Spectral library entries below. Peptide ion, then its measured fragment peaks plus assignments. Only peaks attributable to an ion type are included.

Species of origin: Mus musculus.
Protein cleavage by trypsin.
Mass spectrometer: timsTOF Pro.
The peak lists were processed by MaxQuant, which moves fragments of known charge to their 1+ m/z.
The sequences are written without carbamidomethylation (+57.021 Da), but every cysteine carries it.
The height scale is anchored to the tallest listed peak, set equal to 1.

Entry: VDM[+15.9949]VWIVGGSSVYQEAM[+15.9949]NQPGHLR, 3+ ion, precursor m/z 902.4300
298.136 ... 0.02 (b3-CH4SO) / 362.137 ... 0.36 (b3) / 433.209 ... 0.10 (a4) / 461.205 ... 0.25 (b4) / 482.281 ... 0.03 (y4) / 546.272 ... 0.04 (internal-M[+15.9949]VWI) /
548.215 ... 0.07 (internal-DM[+15.9949]VW) / 579.333 ... 0.23 (y5) / 619.292 ... 0.15 (a5) / 647.283 ... 0.44 (b5) / 648.810 ... 0.02 (y11^2) / 696.368 ... 0.03 (b6-CH4SO) /
707.392 ... 0.05 (y6) / 732.373 ... 0.03 (a6) / 760.368 ... 0.28 (b6) / 821.434 ... 0.04 (y7) / 859.435 ... 0.16 (b7) / 1168.546 ... 0.06 (y10) /
1395.673 ... 0.03 (y12-CH4SO) / 1459.674 ... 0.06 (y12) / 1541.705 ... 0.02 (y13-NH3) / 1645.775 ... 0.03 (y14) / 1732.806 ... 0.05 (y15) / 1772.790 ... 0.03 (y16-NH3) /
1789.827 ... 0.21 (y16) / 1828.819 ... 0.05 (y17-H2O) / 1846.844 ... 0.81 (y17) / 1881.918 ... 0.10 (y18-CH4SO) / 1927.902 ... 0.02 (y18-H2O) / 1945.915 ... 1.00 (y18) /
2040.996 ... 0.04 (y19-H2O) / 2058.998 ... 0.91 (y19) / 2181.070 ... 0.05 (y20-CH4SO) / 2227.064 ... 0.07 (y20-H2O) / 2245.073 ... 0.82 (y20) / 2344.141 ... 0.14 (y21) /
2705.286 ... 0.07 (precursor)
Posterior probability: 0.99

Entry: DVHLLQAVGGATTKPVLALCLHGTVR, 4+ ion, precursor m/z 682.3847
251.148 ... 0.03 (internal-HL) / 352.161 ... 0.27 (b3) / 381.247 ... 0.05 (internal-PVLA) / 432.255 ... 0.13 (y4) / 465.243 ... 0.22 (b4) / 478.255 ... 0.03 (y8^2) /
522.305 ... 0.03 (y14^3) / 569.314 ... 0.34 (y5) / 777.423 ... 0.39 (b7) / 842.427 ... 0.27 (y7) / 876.492 ... 0.14 (b8) / 934.533 ... 0.03 (b19-NH3^2) /
955.512 ... 0.11 (y8) / 966.546 ... 0.05 (y19-H2O^2) / 975.547 ... 0.05 (y19^2) / 1026.552 ... 0.11 (y9) / 1061.568 ... 0.04 (b11) / 1139.626 ... 0.03 (y10) /
1238.703 ... 0.08 (y11) / 1335.750 ... 0.64 (y12) / 1363.754 ... 1.00 (precursor^2) / 1445.835 ... 0.04 (y13-H2O) / 1463.843 ... 0.10 (y13) / 1564.897 ... 0.12 (y14) /
1665.943 ... 0.05 (y15) / 1736.979 ... 0.05 (y16) / 1833.009 ... 0.07 (y18-H2O) / 1851.022 ... 0.48 (y18) / 1950.081 ... 0.07 (y19) / 2021.123 ... 0.14 (y20) /
2131.167 ... 0.09 (y21-H2O) / 2149.187 ... 0.09 (y21) / 2245.250 ... 0.04 (y22-NH3) / 2375.347 ... 0.11 (y23) / 2512.411 ... 0.41 (y24)
Posterior probability: 0.98